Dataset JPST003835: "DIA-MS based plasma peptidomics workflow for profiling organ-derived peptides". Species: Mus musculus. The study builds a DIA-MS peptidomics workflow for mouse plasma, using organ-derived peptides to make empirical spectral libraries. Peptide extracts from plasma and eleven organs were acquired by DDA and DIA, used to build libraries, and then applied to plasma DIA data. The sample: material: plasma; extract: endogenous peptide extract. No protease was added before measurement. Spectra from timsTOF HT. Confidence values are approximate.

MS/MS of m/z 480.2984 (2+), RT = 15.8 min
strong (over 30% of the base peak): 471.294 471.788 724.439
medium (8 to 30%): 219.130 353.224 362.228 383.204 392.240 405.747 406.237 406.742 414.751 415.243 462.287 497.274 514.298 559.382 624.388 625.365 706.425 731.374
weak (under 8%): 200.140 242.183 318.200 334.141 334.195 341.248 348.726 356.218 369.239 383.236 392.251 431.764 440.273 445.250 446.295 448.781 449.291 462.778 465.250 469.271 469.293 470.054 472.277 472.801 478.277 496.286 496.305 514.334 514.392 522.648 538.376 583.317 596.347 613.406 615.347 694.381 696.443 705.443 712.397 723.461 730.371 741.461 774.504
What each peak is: 219.130 (y2+) | 318.200 (y3+) | 362.228 (b7-H2O++) | 383.204 (b4-H2O+) | 405.747 (b8-H2O++) | 406.237 (b8-NH3++) | 414.751 (b8++) | 446.295 (y4+) | 471.294 (prec-H2O++) | 471.788 (prec-NH3++) | 496.286 (b5-H2O+) | 497.274 (b5-NH3+) | 514.298 (b5+) | 559.382 (y5+) | 624.388 (b6-H2O+) | 625.365 (b6-NH3+) | 723.461 (b7-H2O+) | 724.439 (b7-NH3+) | 741.461 (b7+) | 774.504 (y7+)
Sequences that fit:
1) QGSKLKVSL (high, 99%)
Chemical formula: C42H78N12O13; Error: +1.2 ppm; Backbone bonds with an ion: 6 of 8; Organism: Mus musculus; Precursor neutral mass: 958.582 Da